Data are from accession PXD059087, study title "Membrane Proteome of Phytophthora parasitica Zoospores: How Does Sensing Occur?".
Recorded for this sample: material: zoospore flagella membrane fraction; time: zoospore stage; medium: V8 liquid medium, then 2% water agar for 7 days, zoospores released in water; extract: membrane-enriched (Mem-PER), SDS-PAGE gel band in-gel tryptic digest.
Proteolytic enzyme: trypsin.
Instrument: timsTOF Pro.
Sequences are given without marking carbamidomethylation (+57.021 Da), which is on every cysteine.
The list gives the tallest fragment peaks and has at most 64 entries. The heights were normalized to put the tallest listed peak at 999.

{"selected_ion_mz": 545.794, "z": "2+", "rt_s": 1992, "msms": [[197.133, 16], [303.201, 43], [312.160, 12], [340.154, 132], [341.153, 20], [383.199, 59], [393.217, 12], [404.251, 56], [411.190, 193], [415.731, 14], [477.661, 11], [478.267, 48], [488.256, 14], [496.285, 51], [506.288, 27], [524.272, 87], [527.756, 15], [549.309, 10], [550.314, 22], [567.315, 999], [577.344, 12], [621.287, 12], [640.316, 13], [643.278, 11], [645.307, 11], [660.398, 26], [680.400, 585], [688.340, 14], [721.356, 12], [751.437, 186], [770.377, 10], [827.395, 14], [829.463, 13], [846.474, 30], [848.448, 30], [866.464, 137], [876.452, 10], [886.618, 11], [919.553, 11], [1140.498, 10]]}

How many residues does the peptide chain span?
The peptide is 10 residues long.

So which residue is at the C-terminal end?
Residue: lysine (K).

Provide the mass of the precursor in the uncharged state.
M = (m/z − 1.00728) × 2 = 1089.573 Da.

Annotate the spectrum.
| m/z | ion |
|---|---|
| 303.20 | y3 +GVK |
| 404.25 | y4 +T |
| 567.32 | y5 +Y |
| 680.40 | y6 +I |
| 751.44 | y7 +A |
| 866.46 | y8 +D |
| 340.15 | b3 +[Gln->pyro-Glu]-QLD |
| 411.19 | b4 +A |
| 524.27 | b5 +I |
| 549.31 | y5-H2O |
| 848.45 | y8-H2O |
| 770.38 | b7-H2O |
| 827.40 | b8-H2O |
| 312.16 | a3 |

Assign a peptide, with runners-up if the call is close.
[Gln->pyro-Glu]-QLDAIYTGVK
Probability correct: 99%